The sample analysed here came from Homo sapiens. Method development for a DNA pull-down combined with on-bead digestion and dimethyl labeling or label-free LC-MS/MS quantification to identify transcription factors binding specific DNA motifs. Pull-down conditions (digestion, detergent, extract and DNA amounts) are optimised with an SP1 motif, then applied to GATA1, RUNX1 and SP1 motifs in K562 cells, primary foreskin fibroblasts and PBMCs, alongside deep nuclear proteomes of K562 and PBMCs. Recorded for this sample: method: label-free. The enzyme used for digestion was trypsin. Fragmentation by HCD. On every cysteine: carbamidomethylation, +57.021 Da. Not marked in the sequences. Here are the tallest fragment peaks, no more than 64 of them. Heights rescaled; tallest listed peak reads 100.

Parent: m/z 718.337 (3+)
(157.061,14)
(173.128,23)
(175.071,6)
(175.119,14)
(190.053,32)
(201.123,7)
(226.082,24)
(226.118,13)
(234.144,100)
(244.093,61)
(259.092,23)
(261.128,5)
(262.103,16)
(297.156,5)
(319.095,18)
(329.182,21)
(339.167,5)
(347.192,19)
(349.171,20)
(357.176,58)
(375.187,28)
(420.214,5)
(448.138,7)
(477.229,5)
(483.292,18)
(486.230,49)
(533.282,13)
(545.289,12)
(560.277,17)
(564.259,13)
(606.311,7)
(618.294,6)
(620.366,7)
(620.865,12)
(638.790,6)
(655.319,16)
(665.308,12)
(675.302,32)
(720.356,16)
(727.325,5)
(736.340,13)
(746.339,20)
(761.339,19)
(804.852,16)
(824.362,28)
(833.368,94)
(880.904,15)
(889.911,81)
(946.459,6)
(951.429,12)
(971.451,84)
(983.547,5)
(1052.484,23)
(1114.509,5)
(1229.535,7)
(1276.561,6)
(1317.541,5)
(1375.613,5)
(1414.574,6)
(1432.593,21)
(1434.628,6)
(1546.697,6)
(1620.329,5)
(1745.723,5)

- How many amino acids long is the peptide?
  Number of residues: 23.

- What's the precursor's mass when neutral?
  A neutral mass of 2151.989 Da follows from (m/z − 1.00728) × 3.

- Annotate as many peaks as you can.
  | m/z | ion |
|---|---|
| 234.144 | y2 |
| 349.171 | y3 |
| 420.214 | y4 |
| 477.229 | y5 |
| 564.259 | y6 |
| 665.308 | y7 |
| 736.340 | y8 |
| 951.429 | y10 |
| 1052.484 | y11 |
| 1276.561 | y13 |
| 638.790 | y13^2+ |
| 1434.628 | y15 |
| 761.339 | y16^2+ |
| 804.852 | y17^2+ |
| 833.368 | y18^2+ |
| 889.911 | y19^2+ |
| 946.459 | y20^2+ |
| 175.071 | b2 |
| 262.103 | b3 |
| 375.187 | b4 |
| 545.289 | b6 |
| 824.362 | y18-H2O^2+ |
| 880.904 | y19-H2O^2+ |
| 157.061 | b2-H2O |
| 244.093 | b3-H2O |
| 357.176 | b4-H2O |
| 347.192 | a4 |
| 173.128 | internal SI-CO |
| 201.123 | internal SI |

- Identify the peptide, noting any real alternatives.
  SSSIIGSSSASHTSQATSGAN[Deamidated]SK
Conf.: firm

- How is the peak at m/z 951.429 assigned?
  The peak at m/z 951.429 is y10: the last 10 residues (SQATSGANSK), charge 1+.

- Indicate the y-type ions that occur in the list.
  y2, y3, y4, y5, y6, y7, y8, y10, y11, y13, y15, y16, y17, y18, y19 and y20.

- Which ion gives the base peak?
  The ion y2 accounts for m/z 234.144: the last 2 residues (SK), charge 1+.

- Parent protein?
  RecQ-like DNA helicase BLM (BLM, P54132), residues 1373 to 1395.